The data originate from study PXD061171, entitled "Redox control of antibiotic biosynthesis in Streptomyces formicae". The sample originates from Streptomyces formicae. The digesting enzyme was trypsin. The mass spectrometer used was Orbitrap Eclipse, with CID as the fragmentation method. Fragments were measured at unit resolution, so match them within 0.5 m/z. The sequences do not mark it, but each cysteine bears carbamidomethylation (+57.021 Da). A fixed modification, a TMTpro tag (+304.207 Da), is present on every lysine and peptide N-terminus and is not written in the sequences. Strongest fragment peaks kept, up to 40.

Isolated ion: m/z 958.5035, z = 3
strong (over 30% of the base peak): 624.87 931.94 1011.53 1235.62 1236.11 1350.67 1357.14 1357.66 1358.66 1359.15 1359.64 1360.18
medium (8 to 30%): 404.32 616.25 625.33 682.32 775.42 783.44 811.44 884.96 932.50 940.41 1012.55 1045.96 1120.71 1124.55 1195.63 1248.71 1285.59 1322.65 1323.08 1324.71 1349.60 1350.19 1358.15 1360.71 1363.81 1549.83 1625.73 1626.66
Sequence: VSYEIDLAEGEDQAAEKLER, probability 0.99
Modified residues: only the fixed ones | Molecular formula: C112[13C]14H203N27[15N]4O44 | Calculated monoisotopic mass: 2872.4951 Da | Explained intensity: 41% | Cleavages seen: 11 of 19 | Measured neutral mass: 2872.489 Da | Order not shown by the fragments: S2-E4, I5-D6, G10-E11, A14-L18
Interpreted peaks: b1 at 404.32; y8(2+) at 624.87; y9(2+) or b10-H2O(2+) at 682.32; y11(2+) at 775.42; b4 at 783.44; y14(2+) at 931.94; b6 at 1011.53; b6 M+1 at 1012.55; y16(2+) at 1045.96; y7 at 1120.71; b7 at 1124.55; b8 at 1195.63; y19(2+) at 1235.62; y8 at 1248.71; b18(2+) at 1285.59; b9 at 1324.71; b19(2+) at 1350.67; y9 at 1363.81; y11 at 1549.83; b12 at 1625.73; b12 M+1 at 1626.66